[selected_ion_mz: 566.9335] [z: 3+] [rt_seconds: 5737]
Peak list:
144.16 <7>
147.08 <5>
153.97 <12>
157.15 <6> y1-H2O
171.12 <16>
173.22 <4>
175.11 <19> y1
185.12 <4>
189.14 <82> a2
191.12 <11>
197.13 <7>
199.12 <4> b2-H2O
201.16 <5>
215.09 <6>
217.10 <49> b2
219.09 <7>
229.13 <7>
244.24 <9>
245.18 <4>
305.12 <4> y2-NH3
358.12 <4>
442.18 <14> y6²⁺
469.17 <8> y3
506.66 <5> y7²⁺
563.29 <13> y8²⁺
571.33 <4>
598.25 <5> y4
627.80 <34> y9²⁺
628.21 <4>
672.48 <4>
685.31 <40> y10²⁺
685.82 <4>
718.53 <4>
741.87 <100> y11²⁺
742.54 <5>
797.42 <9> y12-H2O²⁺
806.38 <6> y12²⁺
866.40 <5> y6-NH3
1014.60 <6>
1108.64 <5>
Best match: SELDELEREEFFR (99%)
Mods: none
Error: -6.5 ppm
Explained intensity: 74%
Backbone bonds with an ion: 10 of 12
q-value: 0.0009
Species: Prymnesium parvum

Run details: Source organism: Prymnesium parvum. Sample details: strain: 12B1; material: lyophilized cell pellet; extract: tryptic peptides (urea/SDS lysate). Digestion of the proteins employed trypsin. Data were collected with HCD fragmentation on Orbitrap Fusion. Low-resolution MS/MS; allow 0.5 m/z on fragment masses.